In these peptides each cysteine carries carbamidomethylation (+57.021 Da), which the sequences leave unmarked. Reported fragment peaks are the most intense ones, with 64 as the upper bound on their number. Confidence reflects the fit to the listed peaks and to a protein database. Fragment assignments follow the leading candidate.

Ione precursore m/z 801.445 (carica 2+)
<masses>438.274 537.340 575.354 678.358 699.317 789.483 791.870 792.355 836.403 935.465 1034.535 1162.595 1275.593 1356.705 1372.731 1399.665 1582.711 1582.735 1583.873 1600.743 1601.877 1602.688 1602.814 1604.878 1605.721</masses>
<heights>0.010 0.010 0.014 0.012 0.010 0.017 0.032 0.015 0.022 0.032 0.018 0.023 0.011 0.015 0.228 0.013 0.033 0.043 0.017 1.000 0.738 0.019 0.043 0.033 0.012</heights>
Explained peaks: 836.403 = y8; 935.465 = y9; 1034.535 = y10; 1162.595 = y11; 1372.731 = y13; 1356.705 = b13; 678.358 = y13-NH3^2+; 1601.877 = precursor
Sequence: TKPLQVVESASSEVK, 90%
Explained intensity: 45%
Cleavages seen: 6 of 14
Protein: Electron transfer flavoprotein subunit beta (D1631_11605, A0A3M7TG19)
Protein's organism: Chryseobacterium nematophagum
Order taken from the database: T1-K2, P3-L4, E8-E13, V14-K15

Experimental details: The sample is from Chryseobacterium nematophagum. Experimental condition: material: culture supernatant (secreted proteins); time: overnight culture; extract: TCA precipitation. Protease used: trypsin. Data acquired on timsTOF HT.